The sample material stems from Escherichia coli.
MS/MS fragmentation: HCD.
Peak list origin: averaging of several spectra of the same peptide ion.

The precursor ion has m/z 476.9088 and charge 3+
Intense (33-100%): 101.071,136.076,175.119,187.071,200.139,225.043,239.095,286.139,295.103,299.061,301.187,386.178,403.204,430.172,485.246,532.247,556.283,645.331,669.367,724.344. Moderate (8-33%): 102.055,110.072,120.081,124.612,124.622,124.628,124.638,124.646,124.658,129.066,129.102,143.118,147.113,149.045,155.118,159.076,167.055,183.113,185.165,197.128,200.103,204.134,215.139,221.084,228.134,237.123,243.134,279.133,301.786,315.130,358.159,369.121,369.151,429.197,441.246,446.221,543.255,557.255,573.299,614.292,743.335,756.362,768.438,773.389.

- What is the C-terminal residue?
  Lysine, written K.

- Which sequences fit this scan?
  YEHIAELNGTPGK, 98%

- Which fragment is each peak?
  147.11  y1
204.13  y2
301.19  y3
573.30  y6
430.17  b3
543.26  b4
614.29  b5
743.34  b6
129.10  y1-H2O
441.25  y5-H2O
102.06  immonium E
110.07  immonium H
136.08  immonium Y
Further peaks fit a co-eluting peptide: LEDAQVQLENNR/3 at m/z 476.91, with y1 175.12, b2 243.13, b3 358.16, y3 403.20, b4 429.20, y4 532.25, b5 557.26, y5 645.33, y6 773.39